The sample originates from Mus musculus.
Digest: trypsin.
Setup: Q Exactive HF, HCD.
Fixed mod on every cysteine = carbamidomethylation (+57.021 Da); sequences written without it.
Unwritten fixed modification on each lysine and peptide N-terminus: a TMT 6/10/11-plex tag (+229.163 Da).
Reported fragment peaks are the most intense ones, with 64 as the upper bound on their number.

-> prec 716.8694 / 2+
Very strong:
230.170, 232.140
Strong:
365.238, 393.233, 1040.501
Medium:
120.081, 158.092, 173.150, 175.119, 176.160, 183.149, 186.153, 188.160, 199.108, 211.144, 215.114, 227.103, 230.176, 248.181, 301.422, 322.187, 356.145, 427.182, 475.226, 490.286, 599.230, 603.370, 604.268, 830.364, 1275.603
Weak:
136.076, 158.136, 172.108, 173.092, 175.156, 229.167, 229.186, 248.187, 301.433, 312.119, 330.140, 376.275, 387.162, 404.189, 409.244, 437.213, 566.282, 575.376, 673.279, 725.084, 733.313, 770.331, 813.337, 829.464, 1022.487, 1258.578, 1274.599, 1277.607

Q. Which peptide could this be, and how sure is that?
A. YPLPEEAGDGR [near certain]

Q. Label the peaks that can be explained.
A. 230.170: cleaved tag, 232.140: y2, 393.233: b1, 365.238: a1, 1040.501: y10, 603.370: b3, 158.092: y1-NH3, 830.364: y8, 356.145: internal PEE, 175.119: y1, 227.103: internal PE, 475.226: y5, 604.268: y6, 183.149: internal PL-CO, 490.286: b2, 215.114: y2-NH3, 599.230: internal PEEAGD, 427.182: internal PEEA, 211.144: internal PL, 199.108: internal PE-CO, 575.376: a3, 330.140: y3-NH3, 404.189: y4, 829.464: b5, 733.313: y7, 566.282: internal PLPEE, 387.162: y4-NH3, 813.337: y8-NH3, 136.076: imm Y, 1022.487: y10-H2O

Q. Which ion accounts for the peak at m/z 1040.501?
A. You are looking at y10 at m/z 1040.501, which corresponds to the last 10 residues (PLPEEAGDGR), charge 1+.